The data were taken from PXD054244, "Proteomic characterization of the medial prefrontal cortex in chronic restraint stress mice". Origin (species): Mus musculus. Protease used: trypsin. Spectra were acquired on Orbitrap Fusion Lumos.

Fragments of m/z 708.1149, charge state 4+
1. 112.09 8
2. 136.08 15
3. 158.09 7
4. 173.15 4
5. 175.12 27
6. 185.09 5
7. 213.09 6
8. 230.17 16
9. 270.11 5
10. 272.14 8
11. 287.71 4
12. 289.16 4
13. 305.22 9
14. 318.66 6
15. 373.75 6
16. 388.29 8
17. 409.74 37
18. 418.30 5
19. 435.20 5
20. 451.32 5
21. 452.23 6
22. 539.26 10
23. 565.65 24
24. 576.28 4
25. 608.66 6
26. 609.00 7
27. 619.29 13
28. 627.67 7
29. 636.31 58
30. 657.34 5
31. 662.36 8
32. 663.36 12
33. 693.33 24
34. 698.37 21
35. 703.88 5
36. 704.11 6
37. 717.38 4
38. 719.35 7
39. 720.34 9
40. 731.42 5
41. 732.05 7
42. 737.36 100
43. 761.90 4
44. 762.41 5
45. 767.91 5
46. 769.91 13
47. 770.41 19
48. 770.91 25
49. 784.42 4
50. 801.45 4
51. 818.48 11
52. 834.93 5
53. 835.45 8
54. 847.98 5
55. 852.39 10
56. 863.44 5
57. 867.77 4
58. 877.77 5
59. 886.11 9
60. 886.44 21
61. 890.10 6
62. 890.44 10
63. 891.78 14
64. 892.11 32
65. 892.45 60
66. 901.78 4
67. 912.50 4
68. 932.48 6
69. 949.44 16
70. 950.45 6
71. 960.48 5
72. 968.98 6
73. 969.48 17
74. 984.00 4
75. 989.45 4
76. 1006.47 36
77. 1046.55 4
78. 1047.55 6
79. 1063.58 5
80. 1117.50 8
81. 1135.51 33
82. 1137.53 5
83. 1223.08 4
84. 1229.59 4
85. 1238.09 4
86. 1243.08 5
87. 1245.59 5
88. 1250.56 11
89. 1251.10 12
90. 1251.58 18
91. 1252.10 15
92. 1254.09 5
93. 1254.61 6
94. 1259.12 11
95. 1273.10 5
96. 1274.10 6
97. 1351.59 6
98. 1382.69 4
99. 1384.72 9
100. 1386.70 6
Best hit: (+304.21)-LREDNNK(+304.21)TDEGPDTPSYNR
Assignment confidence: 99%
Molecular formula: C106[13C]14H191N31[15N]4O43 | Calculated mass: 2828.4186 Da | Precursor mass error: +4.2 ppm | Share of listed intensity explained: 56% | Taxon: Mus musculus | Measured neutral mass: 2828.430 Da | Order not fixed by the main ion series: E3-D4, T8-D9
Matched peaks:
112.09	immonium R-NH3
136.08	immonium Y
158.09	y1-NH3
175.12	y1
185.09	int(PS)
213.09	int(PD)
270.11	int(GPD)
272.14	y2-NH3
287.71	b2²⁺
289.16	y2
305.22	cleaved tag
318.66	y5²⁺
409.74	b4²⁺
418.30	b1
435.20	y3-NH3
452.23	y3
539.26	y4
565.65	b9³⁺
608.66	b10³⁺
609.00	b10³⁺ 13C
619.29	y5-NH3
627.67	b11³⁺
636.31	y5
698.37	b13³⁺
719.35	y6-H2O
720.34	y6-NH3
731.42	b7-NH3²⁺
732.05	b14³⁺
737.36	y6
801.45	b4-NH3
818.48	b4
847.98	b9²⁺
852.39	y7
892.45	y13²⁺
912.50	b10²⁺
949.44	y8
1006.47	y9
1046.55	b6
1117.50	y10-H2O
1135.51	y10
1351.59	y12